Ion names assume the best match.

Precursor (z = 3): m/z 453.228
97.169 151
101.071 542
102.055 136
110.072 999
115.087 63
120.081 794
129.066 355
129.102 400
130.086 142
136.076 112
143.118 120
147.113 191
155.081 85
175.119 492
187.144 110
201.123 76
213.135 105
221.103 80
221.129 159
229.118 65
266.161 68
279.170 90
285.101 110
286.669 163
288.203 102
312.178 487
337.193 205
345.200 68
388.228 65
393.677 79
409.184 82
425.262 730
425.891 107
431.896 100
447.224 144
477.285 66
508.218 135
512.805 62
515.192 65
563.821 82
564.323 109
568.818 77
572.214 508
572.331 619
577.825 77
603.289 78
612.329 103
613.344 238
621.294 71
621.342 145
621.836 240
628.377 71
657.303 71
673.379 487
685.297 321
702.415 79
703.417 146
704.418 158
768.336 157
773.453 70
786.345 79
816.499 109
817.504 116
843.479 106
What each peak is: y1 +R at 175.119; y2 +H at 312.178; y3 +L at 425.262; y3^2+ at 213.135; y4 +F at 572.331; y4^2+ at 286.669; y5 +T at 673.379; y5^2+ at 337.193; y7 +GL at 843.479; b2 +HM[Oxidation] at 285.101; b4 +TE at 515.192; b5 +G at 572.214; b6 +L at 685.297; b7 +T at 786.345; b7^2+ at 393.677; b2-CH4SO at 221.103; b5-CH4SO at 508.218; b7-H2O at 768.336; a6 at 657.303; precursor-CH4SO^3+ at 431.896; precursor-H2O^3+ at 447.224; immonium E at 102.055; immonium H at 110.072; immonium F at 120.081
Best match: HM[Oxidation]TEGLTFLHR
Est. probability: 0.99
Molecular formula: C59H92N18O17S
Monoisotopic mass: 1356.6609 Da
Matched intensity: 58%
Backbone bonds with an ion: 8 of 10
Protein: Sterile20-like kinase, isoform B (Slik, Q9W179)

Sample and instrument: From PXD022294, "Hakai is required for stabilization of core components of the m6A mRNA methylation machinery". Source organism: Drosophila melanogaster. Experimental condition: strain: S2R+; material: cells; genotype: control knockdown (lacZ dsRNA). Proteins were subjected to digestion with trypsin. Instrument: Q Exactive Plus; fragmentation: HCD.